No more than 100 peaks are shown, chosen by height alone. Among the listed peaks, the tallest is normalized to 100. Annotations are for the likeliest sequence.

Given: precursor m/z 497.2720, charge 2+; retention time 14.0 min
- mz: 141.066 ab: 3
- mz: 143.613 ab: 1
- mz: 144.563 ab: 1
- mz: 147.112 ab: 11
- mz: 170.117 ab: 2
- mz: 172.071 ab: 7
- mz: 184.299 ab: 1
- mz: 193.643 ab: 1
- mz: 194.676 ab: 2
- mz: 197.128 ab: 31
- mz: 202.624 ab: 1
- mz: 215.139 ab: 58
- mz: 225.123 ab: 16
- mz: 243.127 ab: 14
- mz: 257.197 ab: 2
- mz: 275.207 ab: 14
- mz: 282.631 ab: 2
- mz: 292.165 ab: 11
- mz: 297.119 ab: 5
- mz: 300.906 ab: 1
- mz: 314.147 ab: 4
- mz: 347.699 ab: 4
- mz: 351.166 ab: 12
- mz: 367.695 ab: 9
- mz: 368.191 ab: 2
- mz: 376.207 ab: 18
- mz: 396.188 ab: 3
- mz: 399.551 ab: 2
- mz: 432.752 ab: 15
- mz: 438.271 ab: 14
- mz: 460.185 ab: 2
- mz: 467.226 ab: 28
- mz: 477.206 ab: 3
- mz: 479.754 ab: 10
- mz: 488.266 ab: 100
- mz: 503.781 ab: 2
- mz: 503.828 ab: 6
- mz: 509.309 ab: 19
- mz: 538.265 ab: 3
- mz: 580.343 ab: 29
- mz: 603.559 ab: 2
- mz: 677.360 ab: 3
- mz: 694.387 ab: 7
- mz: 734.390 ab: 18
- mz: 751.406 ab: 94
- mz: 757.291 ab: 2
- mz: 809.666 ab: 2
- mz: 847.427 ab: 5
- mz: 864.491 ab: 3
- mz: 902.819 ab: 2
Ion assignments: 147.112 = y1 +K | 275.207 = y2 +K | 438.271 = y3 +Y | 509.309 = y4 +A | 580.343 = y5 +A | 694.387 = y6 +N | 347.699 = y6 2+ | 751.406 = y7 +G | 376.207 = y7 2+ | 864.491 = y8 +L | 432.752 = y8 2+ | 847.427 = b8 | 257.197 = y2-H2O | 677.360 = y6-NH3 | 734.390 = y7-NH3 | 367.695 = y7-NH3 2+ | 225.123 = b2-H2O | 396.188 = b4-H2O | 467.226 = b5-H2O | 538.265 = b6-H2O | 215.139 = a2 | 488.266 = precursor-H2O 2+ | 172.071 = int. GN | 292.165 = int. YK | 314.147 = int. GNAA
Proposed peptide: ELGNAAYKK, confident
Modifications: none
Intensity explained: 81%
Cleavages seen: 8 of 8
Observed mass: 992.529 Da
Order not shown by the fragments: none

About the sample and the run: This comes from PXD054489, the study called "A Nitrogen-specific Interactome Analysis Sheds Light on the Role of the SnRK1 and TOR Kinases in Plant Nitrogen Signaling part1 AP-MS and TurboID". The material is from Arabidopsis thaliana. The study maps nitrogen-dependent interactomes of the SnRK1 and TOR kinase complexes in Arabidopsis PSB-D cell suspension cultures. Bait fusions were analysed by GSrhino affinity purification or TurboID proximity labeling, in triplicate, under 48 h nitrogen starvation or after 1 mM KNO3 repletion (15 min or 1 h), with wild-type or GFP-TurboID negative controls. Sample details: strain: PSB-D cell culture; material: cell suspension culture cells. For digestion, trypsin was used. What were the spectra measured on? Q Exactive.